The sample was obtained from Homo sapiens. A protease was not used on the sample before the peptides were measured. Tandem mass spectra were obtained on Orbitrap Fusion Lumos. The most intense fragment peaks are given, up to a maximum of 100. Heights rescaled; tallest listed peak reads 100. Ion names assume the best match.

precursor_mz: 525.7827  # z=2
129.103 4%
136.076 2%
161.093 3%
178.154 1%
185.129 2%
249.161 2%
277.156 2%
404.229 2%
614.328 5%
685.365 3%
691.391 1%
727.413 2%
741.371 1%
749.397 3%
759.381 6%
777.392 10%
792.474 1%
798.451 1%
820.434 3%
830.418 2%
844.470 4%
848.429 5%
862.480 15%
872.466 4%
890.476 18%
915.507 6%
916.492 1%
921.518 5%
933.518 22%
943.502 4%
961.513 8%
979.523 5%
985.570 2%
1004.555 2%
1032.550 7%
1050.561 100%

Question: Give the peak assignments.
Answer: y2 161.09, y7 792.47, y8 921.52, b5 614.33, b6 777.39, b7 890.48, b8 961.51, b6-H2O 759.38, b7-H2O 872.47, b8-H2O 943.50, a6 749.40, a7 862.48, a8 933.52, p 1050.56, Y immonium 136.08

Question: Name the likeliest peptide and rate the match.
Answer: EERAKYLAA
Chance of being right: 0.99

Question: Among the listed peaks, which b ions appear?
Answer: b5, b6, b7 and b8.

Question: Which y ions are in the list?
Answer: y2, y7 and y8.